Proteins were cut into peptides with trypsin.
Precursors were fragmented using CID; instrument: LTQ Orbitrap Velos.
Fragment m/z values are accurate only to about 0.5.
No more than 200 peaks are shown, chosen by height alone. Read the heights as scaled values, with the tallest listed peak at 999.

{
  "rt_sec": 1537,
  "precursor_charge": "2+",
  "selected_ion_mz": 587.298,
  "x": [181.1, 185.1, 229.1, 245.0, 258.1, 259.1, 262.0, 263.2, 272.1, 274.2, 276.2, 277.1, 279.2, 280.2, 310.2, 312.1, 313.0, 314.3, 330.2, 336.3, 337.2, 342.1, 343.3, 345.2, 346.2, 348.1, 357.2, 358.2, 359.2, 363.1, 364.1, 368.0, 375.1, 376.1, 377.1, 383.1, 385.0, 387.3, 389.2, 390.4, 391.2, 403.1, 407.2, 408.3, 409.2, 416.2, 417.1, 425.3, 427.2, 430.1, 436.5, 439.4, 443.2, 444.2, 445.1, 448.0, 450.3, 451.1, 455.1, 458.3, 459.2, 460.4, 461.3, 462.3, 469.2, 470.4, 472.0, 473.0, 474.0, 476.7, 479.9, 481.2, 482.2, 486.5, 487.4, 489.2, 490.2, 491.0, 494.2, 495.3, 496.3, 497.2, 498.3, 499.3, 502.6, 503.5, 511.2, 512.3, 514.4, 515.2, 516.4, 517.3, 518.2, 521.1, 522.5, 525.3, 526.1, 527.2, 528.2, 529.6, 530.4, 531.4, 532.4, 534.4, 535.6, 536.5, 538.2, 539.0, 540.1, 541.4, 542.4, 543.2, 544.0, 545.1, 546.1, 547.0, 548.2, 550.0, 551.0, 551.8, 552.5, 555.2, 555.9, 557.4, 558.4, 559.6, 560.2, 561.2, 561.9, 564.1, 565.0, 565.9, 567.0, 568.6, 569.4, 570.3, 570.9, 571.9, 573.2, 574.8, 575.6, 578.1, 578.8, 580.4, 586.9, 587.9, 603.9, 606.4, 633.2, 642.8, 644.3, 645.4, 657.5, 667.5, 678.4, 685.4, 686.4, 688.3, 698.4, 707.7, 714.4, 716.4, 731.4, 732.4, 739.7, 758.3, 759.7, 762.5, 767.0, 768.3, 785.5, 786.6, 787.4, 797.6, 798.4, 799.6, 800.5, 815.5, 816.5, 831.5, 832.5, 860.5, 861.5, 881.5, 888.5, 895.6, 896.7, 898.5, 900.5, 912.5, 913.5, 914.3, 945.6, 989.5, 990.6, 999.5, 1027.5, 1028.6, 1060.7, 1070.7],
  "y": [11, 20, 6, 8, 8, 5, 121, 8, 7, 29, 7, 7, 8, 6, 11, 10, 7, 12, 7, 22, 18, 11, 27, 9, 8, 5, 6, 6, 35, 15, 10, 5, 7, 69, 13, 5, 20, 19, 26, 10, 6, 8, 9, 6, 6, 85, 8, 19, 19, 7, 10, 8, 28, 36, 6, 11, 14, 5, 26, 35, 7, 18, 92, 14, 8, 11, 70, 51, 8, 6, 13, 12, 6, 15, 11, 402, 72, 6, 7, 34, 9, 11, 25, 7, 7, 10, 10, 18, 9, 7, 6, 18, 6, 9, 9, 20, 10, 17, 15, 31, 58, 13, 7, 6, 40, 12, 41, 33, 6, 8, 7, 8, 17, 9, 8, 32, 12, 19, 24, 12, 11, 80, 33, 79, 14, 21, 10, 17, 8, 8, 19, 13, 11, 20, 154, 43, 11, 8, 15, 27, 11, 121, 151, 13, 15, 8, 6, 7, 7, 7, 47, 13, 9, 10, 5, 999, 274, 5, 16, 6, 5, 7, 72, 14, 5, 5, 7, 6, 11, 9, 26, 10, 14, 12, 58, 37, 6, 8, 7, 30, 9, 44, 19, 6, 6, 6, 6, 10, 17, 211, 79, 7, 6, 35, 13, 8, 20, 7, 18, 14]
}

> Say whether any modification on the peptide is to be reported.
The answer is yes: oxidation on M2.

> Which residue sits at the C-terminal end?
That is lysine (K).

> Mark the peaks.
389.2	y3 +LEK
685.4	y7
343.3	y7^2
798.4	y8 +I
912.5	y9 +N
530.4	y10^2 +M(ox)
262.0	b2 +NM(ox)
376.1	b3 +N
489.2	b4 +I
785.5	b8
1027.5	b10 +LE
443.2	y4-NH3
359.2	b3-NH3
461.3	a4
578.1	precursor-H2O^2
377.1	b3 M+1
390.4	y3 M+1
490.2	b4 M+1
686.4	y7 M+1
786.6	b8 M+1
799.6	y8 M+1
913.5	y9 M+1
1028.6	b10 M+1

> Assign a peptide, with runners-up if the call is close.
- NM(ox)NIPAGALEK [very high, 98%]

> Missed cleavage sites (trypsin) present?
The peptide contains none.

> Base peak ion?
m/z 685.4, ion y7, the last 7 residues (PAGALEK), charge 1+.

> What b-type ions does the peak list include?
b2, b3, b4, b8 and b10.

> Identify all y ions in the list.
y3, y7, y8, y9 and y10.